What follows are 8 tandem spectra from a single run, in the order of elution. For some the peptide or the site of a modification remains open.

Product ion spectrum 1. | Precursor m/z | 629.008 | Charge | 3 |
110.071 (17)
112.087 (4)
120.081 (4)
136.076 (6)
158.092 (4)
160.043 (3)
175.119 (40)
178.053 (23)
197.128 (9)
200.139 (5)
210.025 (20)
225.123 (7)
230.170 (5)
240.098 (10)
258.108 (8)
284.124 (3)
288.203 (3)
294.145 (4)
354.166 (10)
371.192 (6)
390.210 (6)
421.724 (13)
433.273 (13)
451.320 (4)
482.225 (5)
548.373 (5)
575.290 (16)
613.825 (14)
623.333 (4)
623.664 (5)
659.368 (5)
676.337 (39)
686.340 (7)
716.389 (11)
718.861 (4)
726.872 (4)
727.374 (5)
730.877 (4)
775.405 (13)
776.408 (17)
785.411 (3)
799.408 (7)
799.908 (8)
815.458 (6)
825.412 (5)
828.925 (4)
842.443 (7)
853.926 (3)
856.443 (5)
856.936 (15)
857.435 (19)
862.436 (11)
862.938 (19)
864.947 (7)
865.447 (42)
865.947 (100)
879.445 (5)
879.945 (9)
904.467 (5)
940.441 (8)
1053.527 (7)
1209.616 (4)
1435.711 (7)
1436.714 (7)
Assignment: (tmtpro)-GAPEGVIDRC(cam)THIR, probability 0.99
PTMs: a TMTpro tag on the N-terminus and carbamidomethylation on C10 | Cleavages seen: 9 of 13 | Order not fixed by the main ion series: G1-A2, P3-E4, I7-D8, C10-T11
Identified fragments:
imm. H	110.07
imm. R-NH3	112.09
y1-NH3	158.09
y1	175.12
int PEG	284.12
y2	288.20
y6 2+	421.72
b2	433.27
y10 2+	613.83
precursor-NH3 3+	623.33
precursor-NH3 3+ isotope	623.66
b4	659.37
y5	686.34
b5	716.39
y12 2+	726.87
y12 2+ isotope	727.37
b11 2+	730.88
b12 2+	799.41
b12 2+ isotope	799.91
b6	815.46
y6-NH3	825.41
y6	842.44
y7-NH3	940.44
y8-NH3	1053.53
y10-NH3	1209.62
y12-NH3	1435.71
y12-NH3 isotope	1436.71

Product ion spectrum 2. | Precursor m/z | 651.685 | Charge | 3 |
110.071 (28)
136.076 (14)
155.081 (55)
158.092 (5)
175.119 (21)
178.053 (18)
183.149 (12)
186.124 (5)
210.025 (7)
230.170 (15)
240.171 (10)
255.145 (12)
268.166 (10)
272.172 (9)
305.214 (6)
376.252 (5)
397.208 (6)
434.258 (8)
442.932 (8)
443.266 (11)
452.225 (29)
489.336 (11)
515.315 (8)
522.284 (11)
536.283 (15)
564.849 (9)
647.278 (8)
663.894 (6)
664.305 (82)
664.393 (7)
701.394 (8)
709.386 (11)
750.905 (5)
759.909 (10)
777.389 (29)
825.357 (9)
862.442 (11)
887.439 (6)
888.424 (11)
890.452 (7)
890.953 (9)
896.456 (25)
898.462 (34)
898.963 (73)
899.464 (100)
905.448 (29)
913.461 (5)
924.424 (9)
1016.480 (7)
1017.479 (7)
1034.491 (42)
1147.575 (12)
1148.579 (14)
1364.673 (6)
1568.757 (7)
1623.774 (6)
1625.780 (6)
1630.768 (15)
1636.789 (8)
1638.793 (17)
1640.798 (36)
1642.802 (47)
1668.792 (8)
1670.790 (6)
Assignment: (tmtpro)-EYK(tmtpro)VC(cam)ETYPR, probability 0.90
PTMs: a TMTpro tag on the N-terminus, a TMTpro tag on K3 and carbamidomethylation on C5 | Cleavages seen: 7 of 9 | Order not fixed by the main ion series: Y2-K3, C5-E6
Identified fragments:
imm. Y	136.08
y1-NH3	158.09
y1	175.12
y2-NH3	255.15
y2	272.17
tag ion	305.21
b1	434.26
b3 2+	515.32
y4	536.28
b4 2+	564.85
b6 2+	709.39
b7-H2O 2+	750.91
b7 2+	759.91
y6	825.36
y7	924.42

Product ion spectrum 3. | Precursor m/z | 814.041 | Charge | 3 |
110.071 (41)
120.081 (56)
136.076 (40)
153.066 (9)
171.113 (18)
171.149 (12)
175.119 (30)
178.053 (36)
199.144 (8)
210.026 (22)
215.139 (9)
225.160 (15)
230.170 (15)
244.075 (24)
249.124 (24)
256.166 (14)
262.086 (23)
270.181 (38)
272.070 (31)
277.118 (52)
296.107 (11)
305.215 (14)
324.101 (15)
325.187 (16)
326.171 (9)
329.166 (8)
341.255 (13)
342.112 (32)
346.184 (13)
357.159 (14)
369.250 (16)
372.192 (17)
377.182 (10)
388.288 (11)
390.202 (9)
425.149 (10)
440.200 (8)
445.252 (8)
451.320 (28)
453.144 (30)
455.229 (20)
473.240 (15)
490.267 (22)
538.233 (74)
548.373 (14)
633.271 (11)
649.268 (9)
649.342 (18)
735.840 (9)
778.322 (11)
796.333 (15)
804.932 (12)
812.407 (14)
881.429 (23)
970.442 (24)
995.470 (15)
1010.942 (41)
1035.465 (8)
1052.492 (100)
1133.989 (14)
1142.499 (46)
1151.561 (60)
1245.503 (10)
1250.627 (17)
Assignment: (tmtpro)-DGWNRYVC(cam)DC(cam)SGTGYLGR, probability 0.60
Identified fragments:
imm. Y	136.08
y1	175.12
tag ion	305.22
b9 2+	735.84
y9	970.44
y17 2+	1010.94
y11	1245.50

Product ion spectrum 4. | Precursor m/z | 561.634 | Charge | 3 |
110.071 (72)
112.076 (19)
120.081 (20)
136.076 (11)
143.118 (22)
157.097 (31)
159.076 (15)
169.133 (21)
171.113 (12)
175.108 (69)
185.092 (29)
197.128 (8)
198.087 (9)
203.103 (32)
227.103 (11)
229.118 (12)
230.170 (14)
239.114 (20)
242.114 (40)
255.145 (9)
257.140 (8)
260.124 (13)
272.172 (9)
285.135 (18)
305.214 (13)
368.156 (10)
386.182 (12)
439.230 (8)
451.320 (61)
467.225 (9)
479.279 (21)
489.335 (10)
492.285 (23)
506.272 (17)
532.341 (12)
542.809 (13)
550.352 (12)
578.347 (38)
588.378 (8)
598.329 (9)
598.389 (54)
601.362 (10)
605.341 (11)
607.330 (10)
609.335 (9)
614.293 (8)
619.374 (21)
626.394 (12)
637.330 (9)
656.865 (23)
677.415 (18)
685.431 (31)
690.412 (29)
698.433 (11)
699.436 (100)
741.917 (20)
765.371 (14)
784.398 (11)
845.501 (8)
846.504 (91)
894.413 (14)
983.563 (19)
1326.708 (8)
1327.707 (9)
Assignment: (tmtpro)-LNSAVEC(cam)VAYPR, probability 0.90
PTMs: a TMTpro tag on the N-terminus and carbamidomethylation on C7 | Cleavages seen: 8 of 11 | Order not fixed by the main ion series: L1-N2, A9-Y10, P11-R12
Identified fragments:
imm. Y	136.08
y2-NH3	255.15
y2	272.17
tag ion	305.21
y4	506.27
b2	532.34
b3-H2O	601.36
y5	605.34
b3	619.37
b4	690.41
y6	765.37
y7	894.41

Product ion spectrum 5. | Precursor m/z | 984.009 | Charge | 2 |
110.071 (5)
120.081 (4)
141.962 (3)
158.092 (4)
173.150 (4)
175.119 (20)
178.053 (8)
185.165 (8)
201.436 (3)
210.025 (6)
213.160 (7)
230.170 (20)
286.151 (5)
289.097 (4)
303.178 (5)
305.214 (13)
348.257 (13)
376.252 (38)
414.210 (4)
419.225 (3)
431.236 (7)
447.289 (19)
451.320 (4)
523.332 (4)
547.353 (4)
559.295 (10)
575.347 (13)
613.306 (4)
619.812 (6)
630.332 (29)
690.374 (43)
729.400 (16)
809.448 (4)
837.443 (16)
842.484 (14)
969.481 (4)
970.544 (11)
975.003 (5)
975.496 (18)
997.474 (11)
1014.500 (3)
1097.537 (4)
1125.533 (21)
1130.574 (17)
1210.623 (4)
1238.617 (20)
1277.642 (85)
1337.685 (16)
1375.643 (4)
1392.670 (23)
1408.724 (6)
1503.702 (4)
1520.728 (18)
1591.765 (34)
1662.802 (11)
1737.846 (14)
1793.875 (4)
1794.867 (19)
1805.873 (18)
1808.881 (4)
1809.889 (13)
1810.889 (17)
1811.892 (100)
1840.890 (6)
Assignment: (tmtpro)-AAQDFC(cam)QLVAQQQR, probability 0.99
PTMs: a TMTpro tag on the N-terminus and carbamidomethylation on C6 | Cleavages seen: 13 of 13 | Order not fixed by the main ion series: none
Identified fragments:
imm. F	120.08
y1-NH3	158.09
y1	175.12
int LV-CO	185.17
int LV	213.16
y2-NH3	286.15
int C(cam)Q	289.10
y2	303.18
tag ion	305.21
a1	348.26
b1	376.25
y3-NH3	414.21
y3	431.24
b2	447.29
a3	547.35
y4	559.30
b3	575.35
y5-NH3	613.31
y5	630.33
b4	690.37
y6	729.40
a5	809.45
b5	837.44
y7	842.48
a6	969.48
y8	970.54
precursor-H2O 2+	975.00
precursor-NH3 2+	975.50
b6	997.47
a7	1097.54
b7	1125.53
y9	1130.57
a8	1210.62
b8	1238.62
y10	1277.64
b9	1337.69
y11-NH3	1375.64
y11	1392.67
b10	1408.72
y12-NH3	1503.70
y12	1520.73
y13	1591.77

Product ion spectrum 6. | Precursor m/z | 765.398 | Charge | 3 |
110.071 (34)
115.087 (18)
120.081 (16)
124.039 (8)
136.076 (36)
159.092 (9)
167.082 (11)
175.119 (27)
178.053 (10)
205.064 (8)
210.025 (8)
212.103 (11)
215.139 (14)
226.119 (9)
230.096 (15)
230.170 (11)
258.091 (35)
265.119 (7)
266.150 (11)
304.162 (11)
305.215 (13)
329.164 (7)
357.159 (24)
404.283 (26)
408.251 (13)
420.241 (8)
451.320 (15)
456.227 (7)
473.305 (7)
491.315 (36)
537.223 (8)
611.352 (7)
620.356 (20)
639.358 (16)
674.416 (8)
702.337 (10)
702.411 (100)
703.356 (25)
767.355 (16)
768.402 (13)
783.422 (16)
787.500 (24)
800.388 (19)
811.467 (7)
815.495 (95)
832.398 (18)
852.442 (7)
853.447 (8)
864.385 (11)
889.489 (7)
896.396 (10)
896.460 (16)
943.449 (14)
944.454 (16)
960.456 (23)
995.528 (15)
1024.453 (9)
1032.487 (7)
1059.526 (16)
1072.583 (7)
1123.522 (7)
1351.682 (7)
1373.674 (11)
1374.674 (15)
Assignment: (tmtpro)-VSPNLPC(cam)VVQEGAM(ox)VM(ox)AR, probability 0.90
PTMs: a TMTpro tag on the N-terminus, carbamidomethylation on C7, oxidation on M14 and oxidation on M16 | Cleavages seen: 10 of 17 | Order not fixed by the main ion series: P3-N4, P6-C7, G12-A17
Identified fragments:
y1	175.12
tag ion	305.22
int PC(cam)V	357.16
b1	404.28
int PC(cam)VV	456.23
b2-H2O	473.31
b2	491.32
a4	674.42
b4	702.41
y7-CH4SO	703.36
y7	767.36
a5	787.50
b5	815.50
y8-CH4SO	832.40
y8	896.40
y9-CH4SO	960.46
y9	1024.45
y10-CH4SO	1059.53
b7	1072.58
y10	1123.52

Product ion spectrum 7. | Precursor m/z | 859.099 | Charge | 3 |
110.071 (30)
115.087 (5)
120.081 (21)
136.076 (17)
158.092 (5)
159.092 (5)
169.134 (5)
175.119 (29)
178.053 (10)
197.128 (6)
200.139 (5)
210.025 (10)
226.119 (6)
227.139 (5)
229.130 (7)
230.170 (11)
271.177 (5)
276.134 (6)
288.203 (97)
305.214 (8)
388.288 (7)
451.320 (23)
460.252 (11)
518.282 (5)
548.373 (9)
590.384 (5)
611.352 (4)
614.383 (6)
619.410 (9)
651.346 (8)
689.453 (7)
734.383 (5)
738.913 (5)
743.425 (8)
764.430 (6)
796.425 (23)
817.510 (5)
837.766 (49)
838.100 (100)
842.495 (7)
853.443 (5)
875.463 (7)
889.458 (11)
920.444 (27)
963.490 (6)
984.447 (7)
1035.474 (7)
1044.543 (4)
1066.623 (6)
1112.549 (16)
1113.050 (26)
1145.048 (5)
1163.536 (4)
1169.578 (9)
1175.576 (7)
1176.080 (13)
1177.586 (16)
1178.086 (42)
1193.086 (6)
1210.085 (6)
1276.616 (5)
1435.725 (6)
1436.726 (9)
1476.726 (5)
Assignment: (tmtpro)-C(cam)SVIRDSLLQDGEFTM(ox)DLR, probability 0.90
PTMs: a TMTpro tag on the N-terminus, carbamidomethylation on C1 and oxidation on M16 | Cleavages seen: 8 of 18 | Order not fixed by the main ion series: C1-V3, R5-D6, S7-Q10, G12-E13, F14-D17
Identified fragments:
imm. F	120.08
y1-NH3	158.09
y1	175.12
y2-NH3	271.18
y2	288.20
tag ion	305.21
b6 2+	518.28
b3	651.35
y6-CH4SO	734.38
b10 2+	738.91
b4	764.43
b11 2+	796.43
precursor-CH4SO 3+	837.77
precursor-CH4SO 3+ isotope	838.10
b13 2+	889.46
y8-CH4SO	920.44
y8	984.45
y9-CH4SO	1035.47
y10-CH4SO	1163.54
y11-CH4SO	1276.62
y13-CH4SO	1476.73

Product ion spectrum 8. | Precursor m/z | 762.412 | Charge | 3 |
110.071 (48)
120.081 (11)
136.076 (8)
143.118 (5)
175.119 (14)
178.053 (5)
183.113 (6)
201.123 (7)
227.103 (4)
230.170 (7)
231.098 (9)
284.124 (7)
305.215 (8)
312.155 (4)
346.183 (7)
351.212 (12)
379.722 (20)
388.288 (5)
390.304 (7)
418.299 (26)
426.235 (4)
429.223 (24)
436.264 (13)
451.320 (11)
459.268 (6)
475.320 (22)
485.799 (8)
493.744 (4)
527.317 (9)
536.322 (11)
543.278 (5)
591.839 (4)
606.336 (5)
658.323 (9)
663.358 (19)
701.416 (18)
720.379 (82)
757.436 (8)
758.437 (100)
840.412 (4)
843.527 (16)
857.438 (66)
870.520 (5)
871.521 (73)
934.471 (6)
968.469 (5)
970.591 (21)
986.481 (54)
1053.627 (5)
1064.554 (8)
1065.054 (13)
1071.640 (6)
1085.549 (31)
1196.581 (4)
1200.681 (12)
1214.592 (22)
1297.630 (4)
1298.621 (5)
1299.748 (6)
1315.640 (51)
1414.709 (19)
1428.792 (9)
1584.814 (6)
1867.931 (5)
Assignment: (tmtpro)-IGPEGLVTEVEHGGFLGNR, probability 0.99
PTMs: a TMTpro tag on the N-terminus | Cleavages seen: 16 of 18 | Order not fixed by the main ion series: P3-E4, G17-N18
Identified fragments:
imm. H	110.07
imm. F	120.08
y1	175.12
int VT-H2O	183.11
int VT	201.12
int PE	227.10
int TE	231.10
int GPE	284.12
tag ion	305.22
y3	346.18
a1	390.30
b1	418.30
y8 2+	429.22
y4	459.27
b2	475.32
y9 2+	493.74
y10 2+	543.28
y5	606.34
y12 2+	658.32
y6	663.36
b4	701.42
y7	720.38
b5	758.44
y8-NH3	840.41
a6	843.53
y8	857.44
b6	871.52
y18 2+	934.47
y9-H2O	968.47
b7	970.59
y9	986.48
b8-H2O	1053.63
b8	1071.64
y10	1085.55
y11-H2O	1196.58
b9	1200.68
y11	1214.59
y12-H2O	1297.63
y12-NH3	1298.62
b10	1299.75
y12	1315.64
y13	1414.71
b11	1428.79
y15	1584.81
y18	1867.93

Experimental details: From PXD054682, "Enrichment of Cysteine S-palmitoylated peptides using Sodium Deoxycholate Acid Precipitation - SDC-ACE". The study covers Acyrthosiphon pisum and Mus musculus. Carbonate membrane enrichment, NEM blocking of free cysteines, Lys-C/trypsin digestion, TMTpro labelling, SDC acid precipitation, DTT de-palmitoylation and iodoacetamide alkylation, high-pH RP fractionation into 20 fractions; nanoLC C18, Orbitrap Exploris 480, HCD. Conditions of this sample: material: tissue membrane protein fraction (pooled TMT mix of six tissues); tmt channels: kidney, heart, brain, liver, brown adipose tissue, white adipose tissue (2 replicates each), tissue mixture; extract: SDC-ACE enriched de-palmitoylated peptides; method: TMTpro labelling, high pH RP fractionation, Orbitrap Exploris 480, HCD; fraction: high pH fraction 04. The peptides result from digestion with trypsin. Fragmentation | HCD.